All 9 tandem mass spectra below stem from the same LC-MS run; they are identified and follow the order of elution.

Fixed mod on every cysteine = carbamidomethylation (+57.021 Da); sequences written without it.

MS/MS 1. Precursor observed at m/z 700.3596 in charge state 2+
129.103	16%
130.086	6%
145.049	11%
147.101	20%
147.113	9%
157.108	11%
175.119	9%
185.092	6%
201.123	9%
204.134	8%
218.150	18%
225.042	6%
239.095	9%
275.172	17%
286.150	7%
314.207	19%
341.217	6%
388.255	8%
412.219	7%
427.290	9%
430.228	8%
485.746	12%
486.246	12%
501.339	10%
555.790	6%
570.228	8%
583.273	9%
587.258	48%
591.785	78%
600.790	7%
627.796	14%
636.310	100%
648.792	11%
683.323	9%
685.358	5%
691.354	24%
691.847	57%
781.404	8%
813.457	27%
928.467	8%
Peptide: REWDINRPDAK
Match probability: 0.99
PTMs: none
Explained intensity: 53%
Measured neutral mass: 1398.705 Da
What each peak is: 147.113 [y1 +K] | 218.150 [y2 +A] | 430.228 [y4 +PD] | 813.457 [y7 +INR] | 286.150 [b2 +RE] | 587.258 [b4 +WD] | 485.746 [b7^2 +INR] | 591.785 [b9^2 +PD] | 129.103 [y1-H2O] | 130.086 [y1-NH3] | 201.123 [y2-NH3] | 412.219 [y4-H2O] | 570.228 [b4-NH3] | 583.273 [b9-NH3^2] | 691.354 [precursor-H2O^2] | 691.847 [precursor-NH3^2] | 486.246 [b7^2 M+1]

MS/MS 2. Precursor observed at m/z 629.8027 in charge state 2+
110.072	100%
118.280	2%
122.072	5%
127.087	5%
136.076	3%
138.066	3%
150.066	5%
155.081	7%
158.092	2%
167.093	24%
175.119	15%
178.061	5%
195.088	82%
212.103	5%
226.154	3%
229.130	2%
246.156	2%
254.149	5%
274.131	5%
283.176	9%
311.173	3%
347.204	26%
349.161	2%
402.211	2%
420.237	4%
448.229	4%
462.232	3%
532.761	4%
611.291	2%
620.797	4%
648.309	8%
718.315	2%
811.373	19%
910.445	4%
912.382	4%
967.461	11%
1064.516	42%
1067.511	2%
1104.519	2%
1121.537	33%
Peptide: HGPGVYWDTAR
Match probability: 0.99
PTMs: none
Explained intensity: 92%
Source protein: Flagellar radial spoke protein 1 (RSP1, Q27YU0)
Protein's organism: Chlamydomonas reinhardtii
Measured neutral mass: 1257.591 Da
What each peak is: 175.119 [y1 +R] | 246.156 [y2 +A] | 347.204 [y3 +T] | 462.232 [y4 +D] | 648.309 [y5 +W] | 811.373 [y6 +Y] | 910.445 [y7 +V] | 967.461 [y8 +G] | 1064.516 [y9 +P] | 532.761 [y9^2] | 1121.537 [y10 +G] | 195.088 [b2 +HG] | 349.161 [b4 +PG] | 448.229 [b5 +V] | 611.291 [b6 +Y] | 158.092 [y1-NH3] | 229.130 [y2-NH3] | 1104.519 [y10-NH3] | 274.131 [b3-H2O] | 167.093 [a2] | 420.237 [a5] | 620.797 [precursor-H2O^2] | 127.087 [internal-GP-CO] | 155.081 [internal-GP] | 212.103 [internal-GPG] | 254.149 [internal-PGV] | 311.173 [internal-GPGV] | 718.315 [internal-PGVYWD] | 110.072 [imm H] | 136.076 [imm Y]

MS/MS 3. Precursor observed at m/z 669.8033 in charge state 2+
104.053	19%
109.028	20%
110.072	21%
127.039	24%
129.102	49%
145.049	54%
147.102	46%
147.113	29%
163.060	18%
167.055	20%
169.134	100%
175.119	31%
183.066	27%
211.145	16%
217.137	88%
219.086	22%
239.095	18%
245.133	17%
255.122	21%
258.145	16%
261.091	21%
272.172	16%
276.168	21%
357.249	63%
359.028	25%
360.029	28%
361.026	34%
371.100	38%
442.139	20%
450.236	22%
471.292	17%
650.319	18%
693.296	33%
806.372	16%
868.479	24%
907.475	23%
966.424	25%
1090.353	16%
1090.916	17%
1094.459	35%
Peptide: IMEEDAAEMATK
Match probability: 0.90
PTMs: none
Explained intensity: 24%
Source protein: Meiosis-specific nuclear structural protein 1 (CHLRE_17g737100v5, A0A2K3CRG7)
Protein's organism: Chlamydomonas reinhardtii
Measured neutral mass: 1337.592 Da
What each peak is: 147.113 [y1 +K] | 450.236 [y4 +MAT] | 650.319 [y6 +AE] | 1094.459 [y10] | 245.133 [b2 +IM] | 129.102 [y1-H2O] | 217.137 [a2] | 104.053 [imm M]

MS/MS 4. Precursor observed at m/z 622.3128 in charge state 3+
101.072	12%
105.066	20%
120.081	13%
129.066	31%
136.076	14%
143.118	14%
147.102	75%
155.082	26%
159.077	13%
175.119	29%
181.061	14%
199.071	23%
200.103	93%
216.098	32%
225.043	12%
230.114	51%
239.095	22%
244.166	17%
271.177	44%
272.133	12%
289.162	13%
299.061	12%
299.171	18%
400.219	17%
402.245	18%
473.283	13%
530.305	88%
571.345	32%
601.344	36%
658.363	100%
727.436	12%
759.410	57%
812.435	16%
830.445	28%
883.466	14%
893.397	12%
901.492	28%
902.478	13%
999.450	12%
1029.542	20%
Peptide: AGAVTSTTM(ox)GAAATGAGALNR
Match probability: 0.99
PTMs: oxidation on M9
Explained intensity: 68%
Source protein: PAS domain-containing protein (CHLRE_08g362100v5, A0A2K3DGM5)
Protein's organism: Chlamydomonas reinhardtii
Measured neutral mass: 1863.917 Da
What each peak is: 175.119 [y1 +R] | 289.162 [y2 +N] | 402.245 [y3 +L] | 473.283 [y4 +A] | 530.305 [y5 +G] | 601.344 [y6 +A] | 658.363 [y7 +G] | 759.410 [y8 +T] | 830.445 [y9 +A] | 901.492 [y10 +A] | 1029.542 [y12 +GA] | 129.066 [b2 +AG] | 200.103 [b3 +A] | 299.171 [b4 +V] | 400.219 [b5 +T] | 893.397 [b10] | 272.133 [y2-NH3] | 812.435 [y9-H2O] | 883.466 [y10-H2O] | 101.072 [a2] | 271.177 [a4] | 159.077 [internal-TG] | 230.114 [internal-ATG]

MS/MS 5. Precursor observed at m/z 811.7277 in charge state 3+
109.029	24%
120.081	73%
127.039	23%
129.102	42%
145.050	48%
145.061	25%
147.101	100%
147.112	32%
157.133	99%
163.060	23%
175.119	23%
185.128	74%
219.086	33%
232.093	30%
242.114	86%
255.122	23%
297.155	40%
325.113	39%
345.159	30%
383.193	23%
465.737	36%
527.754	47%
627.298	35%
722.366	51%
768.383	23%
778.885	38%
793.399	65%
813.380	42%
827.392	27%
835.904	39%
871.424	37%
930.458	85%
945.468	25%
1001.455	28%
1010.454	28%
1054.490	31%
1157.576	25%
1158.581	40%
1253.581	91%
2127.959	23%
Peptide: LASGSEFANGDQVNIHATTNTGTK
Match probability: 0.90
PTMs: none
Explained intensity: 44%
Measured neutral mass: 2432.161 Da
What each peak is: 147.112 [y1 +K] | 722.366 [y7] | 793.399 [y8 +A] | 930.458 [y9 +H] | 465.737 [y9^2] | 1157.576 [y11 +NI] | 778.885 [y15^2] | 835.904 [y16^2 +N] | 871.424 [y17^2 +A] | 185.128 [b2 +LA] | 129.102 [y1-H2O] | 827.392 [y16-NH3^2] | 157.133 [a2] | 232.093 [internal-SGS] | 120.081 [imm F]

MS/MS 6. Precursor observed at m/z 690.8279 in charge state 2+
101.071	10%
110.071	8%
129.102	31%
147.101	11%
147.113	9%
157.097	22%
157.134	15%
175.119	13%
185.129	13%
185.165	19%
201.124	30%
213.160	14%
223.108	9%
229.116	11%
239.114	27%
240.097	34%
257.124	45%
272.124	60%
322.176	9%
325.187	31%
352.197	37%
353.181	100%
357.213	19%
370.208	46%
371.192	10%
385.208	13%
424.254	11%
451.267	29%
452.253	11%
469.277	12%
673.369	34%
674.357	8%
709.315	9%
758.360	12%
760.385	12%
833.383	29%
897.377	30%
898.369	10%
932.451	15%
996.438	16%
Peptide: GVDIVGMSDM(ox)GGVK
Match probability: 0.85
Competing matches: GVDIVGM(ox)SDMGGVK (0.05)
PTMs: oxidation on M10
Explained intensity: 29%
Source protein: Uncharacterized protein (CHLRE_05g233050v5, A8JG73)
Protein's organism: Chlamydomonas reinhardtii
Measured neutral mass: 1379.641 Da
What each peak is for the leading candidate: 147.113 [y1 +K] | 709.315 [y7] | 897.377 [y9 +GM] | 996.438 [y10 +V] | 157.097 [b2 +GV] | 272.124 [b3 +D] | 385.208 [b4 +I] | 833.383 [y9-CH4SO] | 932.451 [y10-CH4SO] | 129.102 [a2] | 357.213 [a4]

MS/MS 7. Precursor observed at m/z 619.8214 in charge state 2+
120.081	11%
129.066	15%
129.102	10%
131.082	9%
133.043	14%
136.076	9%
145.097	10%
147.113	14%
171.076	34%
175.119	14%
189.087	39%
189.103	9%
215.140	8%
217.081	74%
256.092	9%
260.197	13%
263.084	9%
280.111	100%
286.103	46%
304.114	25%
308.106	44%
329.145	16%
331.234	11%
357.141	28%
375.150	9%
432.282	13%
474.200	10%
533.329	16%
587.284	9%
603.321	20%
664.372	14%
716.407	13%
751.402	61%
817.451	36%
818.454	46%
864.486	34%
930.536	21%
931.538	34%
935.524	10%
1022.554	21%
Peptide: TDSALSMTTALK
Match probability: 0.99
PTMs: none
Explained intensity: 47%
Source protein: Outer dynein arm protein 1 (ODA1, A8JF70)
Protein's organism: Chlamydomonas reinhardtii
Measured neutral mass: 1237.628 Da
What each peak is: 147.113 [y1 +K] | 260.197 [y2 +L] | 331.234 [y3 +A] | 432.282 [y4 +T] | 533.329 [y5 +T] | 664.372 [y6 +M] | 751.402 [y7 +S] | 864.486 [y8 +L] | 935.524 [y9 +A] | 1022.554 [y10 +S] | 217.081 [b2 +TD] | 304.114 [b3 +S] | 375.150 [b4 +A] | 129.102 [y1-H2O] | 286.103 [b3-H2O] | 357.141 [b4-H2O] | 189.087 [a2]

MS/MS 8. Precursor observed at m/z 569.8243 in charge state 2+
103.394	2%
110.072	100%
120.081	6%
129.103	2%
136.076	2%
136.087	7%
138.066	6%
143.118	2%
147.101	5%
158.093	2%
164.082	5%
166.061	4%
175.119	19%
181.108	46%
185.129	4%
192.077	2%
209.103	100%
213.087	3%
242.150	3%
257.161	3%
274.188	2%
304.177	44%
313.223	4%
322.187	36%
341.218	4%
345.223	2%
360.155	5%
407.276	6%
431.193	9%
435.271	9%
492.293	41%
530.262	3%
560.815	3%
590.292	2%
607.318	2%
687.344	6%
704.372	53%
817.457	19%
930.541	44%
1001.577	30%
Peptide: HALIPDFAVR
Match probability: 0.99
PTMs: none
Explained intensity: 93%
Source protein: Cilia- and flagella-associated protein 61 (CFAP61, A8IF44)
Protein's organism: Chlamydomonas reinhardtii
Measured neutral mass: 1137.634 Da
What each peak is: 175.119 [y1 +R] | 274.188 [y2 +V] | 345.223 [y3 +A] | 492.293 [y4 +F] | 607.318 [y5 +D] | 704.372 [y6 +P] | 817.457 [y7 +I] | 930.541 [y8 +L] | 1001.577 [y9 +A] | 209.103 [b2 +HA] | 322.187 [b3 +L] | 435.271 [b4 +I] | 158.093 [y1-NH3] | 257.161 [y2-NH3] | 590.292 [y5-NH3] | 687.344 [y6-NH3] | 304.177 [b3-H2O] | 181.108 [a2] | 407.276 [a4] | 560.815 [precursor-H2O^2] | 185.129 [internal-AL] | 213.087 [internal-PD] | 360.155 [internal-PDF] | 431.193 [internal-PDFA] | 530.262 [internal-PDFAV] | 110.072 [imm H] | 120.081 [imm F]

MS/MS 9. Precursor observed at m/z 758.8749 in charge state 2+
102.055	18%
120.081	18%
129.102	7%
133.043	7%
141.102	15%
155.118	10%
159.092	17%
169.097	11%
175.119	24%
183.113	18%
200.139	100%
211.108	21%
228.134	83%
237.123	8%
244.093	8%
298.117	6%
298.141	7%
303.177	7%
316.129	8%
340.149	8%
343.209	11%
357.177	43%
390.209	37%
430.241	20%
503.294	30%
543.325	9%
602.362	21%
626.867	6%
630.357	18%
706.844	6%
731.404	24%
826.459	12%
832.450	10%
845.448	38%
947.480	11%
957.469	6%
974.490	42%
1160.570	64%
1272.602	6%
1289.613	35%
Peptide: NLEWENEVLSQR
Match probability: 0.99
PTMs: none
Explained intensity: 75%
Source protein: Dynein regulatory complex subunit 4 (DRC4, Q7XJ96)
Protein's organism: Chlamydomonas reinhardtii
Measured neutral mass: 1515.735 Da
What each peak is: 175.119 [y1 +R] | 303.177 [y2 +Q] | 390.209 [y3 +S] | 503.294 [y4 +L] | 602.362 [y5 +V] | 731.404 [y6 +E] | 845.448 [y7 +N] | 974.490 [y8 +E] | 1160.570 [y9 +W] | 1289.613 [y10 +E] | 228.134 [b2 +NL] | 357.177 [b3 +E] | 957.469 [y8-NH3] | 211.108 [b2-NH3] | 340.149 [b3-NH3] | 200.139 [a2] | 244.093 [internal-EN] | 298.117 [internal-EW-H2O] | 316.129 [internal-EW] | 102.055 [imm E] | 159.092 [imm W]

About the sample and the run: Biological source: Chlamydomonas reinhardtii. Cilia isolated by pH shock deciliation and sucrose gradient; RIPA lysis, acetone precipitation, reduction/alkylation, trypsin digestion in SDC; nano-LC C18 (EASY-nLC1200) on Q Exactive HF-X, DDA top 20 HCD; label-free quantification. Conditions of this sample: strain: 21gr (CC-1690, mt+); genotype: wild type; material: cilia. Proteins were subjected to digestion with trypsin. Fragmentation mode: HCD.